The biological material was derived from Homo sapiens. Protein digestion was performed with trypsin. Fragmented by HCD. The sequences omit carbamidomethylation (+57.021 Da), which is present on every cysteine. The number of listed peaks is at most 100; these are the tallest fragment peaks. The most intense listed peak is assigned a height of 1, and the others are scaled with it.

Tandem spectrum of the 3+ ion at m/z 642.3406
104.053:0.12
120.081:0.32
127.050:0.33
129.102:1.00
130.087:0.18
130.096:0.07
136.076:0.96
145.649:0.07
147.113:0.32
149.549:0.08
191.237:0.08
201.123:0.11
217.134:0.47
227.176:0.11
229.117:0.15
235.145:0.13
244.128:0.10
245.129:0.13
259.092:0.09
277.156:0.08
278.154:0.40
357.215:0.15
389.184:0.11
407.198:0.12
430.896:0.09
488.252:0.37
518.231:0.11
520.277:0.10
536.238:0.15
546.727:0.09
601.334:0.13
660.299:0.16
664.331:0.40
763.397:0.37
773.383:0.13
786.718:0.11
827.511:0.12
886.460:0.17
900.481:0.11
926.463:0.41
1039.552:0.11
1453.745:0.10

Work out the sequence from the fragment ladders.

The precursor ion at m/z 642.3406 carries charge 3+, so its neutral mass is 1924.000 Da.

The y-ion series, read from the C-terminus, with a start of 19.018 (water plus a proton):
y1 147.113: +128.095 = K
y2 278.154: +131.041 = M
y3 407.198: +129.044 = E
y4 536.238: +129.040 = E
y5 664.331: +128.093 = K
y6 763.397: +99.066 = V
y7 926.463: +163.066 = Y
y8 1039.552: +113.089 = L/I
Difference between MH+ and the last y ion: 885.46 = an open gap

Take a proton (1.007) as the start and read the b series from the N-terminus:
b(n) 660.299: +659.292 = an open gap
b(n) 773.383: +113.084 = L/I
b(n) 886.460: +113.077 = L/I

The steps fix (659.292 Da)LLLYVKEEMK, where a mass stands for residues that they leave open. Mass does not tell L from I, so L stands for either.

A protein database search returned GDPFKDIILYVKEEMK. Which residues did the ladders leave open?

- GDPFKD: calculated 659.291, observed 659.292
The peptide's calculated mass is 1924.002 Da.

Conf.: 99%
Fragment ions:
  147.113 y1
  278.154 y2
  407.198 y3
  536.238 y4
  664.331 y5
  763.397 y6
  926.463 y7
  1039.552 y8
  520.277 y8(2+)
  660.299 b6
  773.383 b7
  886.460 b8
  129.102 y1-H2O
  130.087 y1-NH3
  389.184 y3-H2O
  518.231 y4-H2O
  201.123 int(DI-CO)
  217.134 int(PF-CO)
  227.176 int(II)
  229.117 int(DI)
  244.128 int(KD)
  245.129 int(PF)
  259.092 int(EE)
  277.156 int(LY)
  357.215 int(KDI)
  488.252 int(DPFK)
  601.334 int(PFKDI)
  104.053 imm. M
  120.081 imm. F
  136.076 imm. Y